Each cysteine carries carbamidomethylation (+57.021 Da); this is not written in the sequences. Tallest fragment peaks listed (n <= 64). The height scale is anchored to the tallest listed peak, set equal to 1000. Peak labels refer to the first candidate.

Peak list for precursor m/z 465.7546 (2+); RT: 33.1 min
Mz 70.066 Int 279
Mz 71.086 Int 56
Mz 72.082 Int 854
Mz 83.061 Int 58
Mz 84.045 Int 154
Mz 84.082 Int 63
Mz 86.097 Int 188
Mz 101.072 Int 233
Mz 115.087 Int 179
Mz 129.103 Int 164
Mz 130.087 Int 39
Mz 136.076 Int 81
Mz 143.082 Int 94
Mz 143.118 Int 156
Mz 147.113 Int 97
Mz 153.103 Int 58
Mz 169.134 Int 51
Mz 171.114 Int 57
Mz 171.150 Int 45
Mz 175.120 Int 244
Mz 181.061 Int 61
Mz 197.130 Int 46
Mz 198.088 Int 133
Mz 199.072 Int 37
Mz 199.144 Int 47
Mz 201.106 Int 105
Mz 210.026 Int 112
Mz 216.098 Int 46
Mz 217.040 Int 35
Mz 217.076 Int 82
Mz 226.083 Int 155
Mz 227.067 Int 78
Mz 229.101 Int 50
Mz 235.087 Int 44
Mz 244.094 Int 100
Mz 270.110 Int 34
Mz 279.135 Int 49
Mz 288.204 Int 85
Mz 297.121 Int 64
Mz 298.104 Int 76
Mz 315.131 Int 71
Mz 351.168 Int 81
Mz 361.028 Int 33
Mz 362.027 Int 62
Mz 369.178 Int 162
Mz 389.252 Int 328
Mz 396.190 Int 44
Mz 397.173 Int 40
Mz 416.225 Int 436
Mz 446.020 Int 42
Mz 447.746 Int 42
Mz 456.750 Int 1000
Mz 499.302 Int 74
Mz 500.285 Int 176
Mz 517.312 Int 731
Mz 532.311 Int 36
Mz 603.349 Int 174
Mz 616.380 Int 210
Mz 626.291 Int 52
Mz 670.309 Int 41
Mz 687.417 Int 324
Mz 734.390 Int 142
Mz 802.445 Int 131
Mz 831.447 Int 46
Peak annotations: y1 = 175.120, y2 = 288.204, y3 = 389.252, y4 = 517.312, y5 = 616.380, y6 = 687.417, y7 = 802.445, b2 = 244.094, b3 = 315.131, y4-H2O = 499.302, y4-NH3 = 500.285, b2-H2O = 226.083, b2-NH3 = 227.067, b3-H2O = 297.121, b3-NH3 = 298.104, b4-H2O = 396.190, b4-NH3 = 397.173, a1 = 101.072, a2 = 216.098, p-H2O++ = 456.750, int. AV-CO = 143.118, int. AV = 171.114, Imm-V = 72.082, Imm-Q-NH3 = 84.045, Imm-L/I = 86.097
Hits:
  QDAVQTIR, probability 99%
PTMs: none
Elemental formula: C38H67N13O14
Monoisotopic mass: 929.4930 Da
Intensity explained: 62%
Bonds covered: 7 of 7
Order not fixed by the main ion series: none

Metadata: Digestion was done with trypsin. MS/MS acquired on Q Exactive.